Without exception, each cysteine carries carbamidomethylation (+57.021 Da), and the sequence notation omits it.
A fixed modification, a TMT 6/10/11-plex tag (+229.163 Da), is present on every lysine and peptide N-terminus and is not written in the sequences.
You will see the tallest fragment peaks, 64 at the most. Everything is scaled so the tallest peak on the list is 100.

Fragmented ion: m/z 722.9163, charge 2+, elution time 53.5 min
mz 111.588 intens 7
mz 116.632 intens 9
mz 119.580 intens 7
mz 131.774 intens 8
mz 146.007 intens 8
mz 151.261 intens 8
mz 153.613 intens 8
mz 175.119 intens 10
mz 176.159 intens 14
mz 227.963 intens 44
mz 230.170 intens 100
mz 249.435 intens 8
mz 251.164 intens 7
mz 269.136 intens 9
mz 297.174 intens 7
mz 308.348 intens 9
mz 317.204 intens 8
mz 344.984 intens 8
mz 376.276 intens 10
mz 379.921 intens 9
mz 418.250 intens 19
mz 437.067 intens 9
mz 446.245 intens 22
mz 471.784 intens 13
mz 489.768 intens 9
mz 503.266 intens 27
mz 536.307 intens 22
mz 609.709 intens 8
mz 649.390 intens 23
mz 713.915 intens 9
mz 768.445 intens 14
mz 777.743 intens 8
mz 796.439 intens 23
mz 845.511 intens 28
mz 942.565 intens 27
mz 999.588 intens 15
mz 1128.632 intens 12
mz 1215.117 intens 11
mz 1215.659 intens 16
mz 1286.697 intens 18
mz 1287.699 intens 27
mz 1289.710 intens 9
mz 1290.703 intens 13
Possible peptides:
#1 SEGPPVLCK [very high]
Calculated mass: 1443.8161 Da | Error: +1.3 ppm | Explained intensity: 54% | Bond coverage: 7 of 8 | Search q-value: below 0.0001 | From protein: Disco-interacting protein 2 (DIP2, Q9W0S9) | Residues whose order the peaks leave open: P5-V6
Peak assignments: 230.170 -> tag ion, 845.511 -> y5+, 942.565 -> y6+, 503.266 -> b3+, 796.439 -> b6+, 649.390 -> y3+, 446.245 -> b2+, 536.307 -> y2+, 418.250 -> a2+, 999.588 -> y7+, 768.445 -> a6+, 471.784 -> y6++, 1128.632 -> y8+, 376.276 -> y1+, 713.915 -> prec-H2O++, 317.204 -> b1+

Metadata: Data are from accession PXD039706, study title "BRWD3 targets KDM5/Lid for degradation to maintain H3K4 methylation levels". The specimen is from Drosophila melanogaster. Conditions of this sample: material: embryos; time: 18-24 h after egg laying; extract: anti-HA immunoprecipitation; mixed conditions: BRWD3-HA IP and Oregon-R control IP, 3 replicates each. Proteolytic enzyme: trypsin. Spectra were acquired by HCD fragmentation; the instrument was Orbitrap Fusion.